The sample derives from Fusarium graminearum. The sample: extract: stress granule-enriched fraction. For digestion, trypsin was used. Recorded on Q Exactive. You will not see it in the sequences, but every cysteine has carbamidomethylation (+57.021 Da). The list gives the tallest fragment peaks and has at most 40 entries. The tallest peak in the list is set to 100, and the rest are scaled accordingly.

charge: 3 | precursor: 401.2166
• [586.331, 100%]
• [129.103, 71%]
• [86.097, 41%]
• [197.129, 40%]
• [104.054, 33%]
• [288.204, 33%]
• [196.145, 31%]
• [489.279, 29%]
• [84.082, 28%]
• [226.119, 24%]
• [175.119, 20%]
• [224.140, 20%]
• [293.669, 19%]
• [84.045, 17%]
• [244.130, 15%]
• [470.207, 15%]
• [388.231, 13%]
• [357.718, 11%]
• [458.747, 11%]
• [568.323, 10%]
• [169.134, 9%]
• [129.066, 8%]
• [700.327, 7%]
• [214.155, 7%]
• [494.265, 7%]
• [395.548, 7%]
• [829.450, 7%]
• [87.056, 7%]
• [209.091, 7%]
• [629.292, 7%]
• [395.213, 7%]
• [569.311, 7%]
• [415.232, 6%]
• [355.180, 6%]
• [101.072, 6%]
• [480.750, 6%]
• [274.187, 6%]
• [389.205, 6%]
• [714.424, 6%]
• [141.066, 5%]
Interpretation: QLMDKPTNVR
Reliability: 99%
Chemical formula: C50H88N16O16S | Matched intensity: 63% | Bond coverage: 8 of 9 | Protein's organism: Gibberella zeae
Assignments:
84.05	imm(Q-NH3)
84.08	imm(K-NH3)
86.10	imm(L/I)
87.06	imm(N)
101.07	a1
104.05	imm(M)
175.12	y1
214.16	a2
224.14	b2-H2O
244.13	int. DK
274.19	y2
293.67	y5^2
355.18	b3-H2O
357.72	y6^2
388.23	y3
395.21	precursor-H2O^3
395.55	precursor-H2O^3 M+1
415.23	y7^2
470.21	b4-H2O
480.75	y8^2
489.28	y4
568.32	y5-H2O
569.31	y5-NH3
586.33	y5
714.42	y6
829.45	y7